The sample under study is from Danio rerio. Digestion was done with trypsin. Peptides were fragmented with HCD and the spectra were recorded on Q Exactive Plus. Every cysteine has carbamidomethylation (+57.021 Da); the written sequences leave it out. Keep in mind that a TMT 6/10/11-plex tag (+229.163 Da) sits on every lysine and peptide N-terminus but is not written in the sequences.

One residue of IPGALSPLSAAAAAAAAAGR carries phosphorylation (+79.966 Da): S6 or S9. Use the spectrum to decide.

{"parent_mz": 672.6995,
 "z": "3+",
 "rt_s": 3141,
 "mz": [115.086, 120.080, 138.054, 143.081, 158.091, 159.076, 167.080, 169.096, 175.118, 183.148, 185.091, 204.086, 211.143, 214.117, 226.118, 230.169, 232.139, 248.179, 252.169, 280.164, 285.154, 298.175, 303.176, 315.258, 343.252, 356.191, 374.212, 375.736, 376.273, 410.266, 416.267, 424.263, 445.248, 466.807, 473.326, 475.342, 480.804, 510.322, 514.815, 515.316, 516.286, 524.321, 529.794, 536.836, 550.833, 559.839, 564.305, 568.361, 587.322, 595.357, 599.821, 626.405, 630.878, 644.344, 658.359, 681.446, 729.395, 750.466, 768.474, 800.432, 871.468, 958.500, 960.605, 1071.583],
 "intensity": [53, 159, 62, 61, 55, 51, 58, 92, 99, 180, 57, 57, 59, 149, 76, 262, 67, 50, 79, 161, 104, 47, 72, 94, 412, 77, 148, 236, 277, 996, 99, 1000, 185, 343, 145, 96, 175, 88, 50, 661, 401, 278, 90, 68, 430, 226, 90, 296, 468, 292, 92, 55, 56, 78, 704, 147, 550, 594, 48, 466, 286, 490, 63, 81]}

On the basis of y12 at 958.500 and y13 at 1071.583, the site that fits is S6, not S9. The modification lies on S6, hence IPGALS[+79.9663]PLSAAAAAAAAAGR.

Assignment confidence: 0.99
Annotated peaks:
658.359,y8
750.466,b6-H3PO4
729.395,y9
958.500,y12
587.322,y7
800.432,y10
343.252,b1
516.286,y6
568.361,b4
871.468,y11
230.169,intact tag
445.248,y5
183.148,PL-CO internal
280.164,PLS-H2O internal
214.117,AAA internal
374.212,y4
681.446,b5
285.154,AAAA internal
175.118,y1
315.258,a1
1071.583,y13
226.118,PGA internal
303.176,y3
232.139,y2
960.605,b8-H3PO4
143.081,AA internal
211.143,PL internal
158.091,y1-NH3
115.086,AA-CO internal
159.076,SA internal
298.175,PLS internal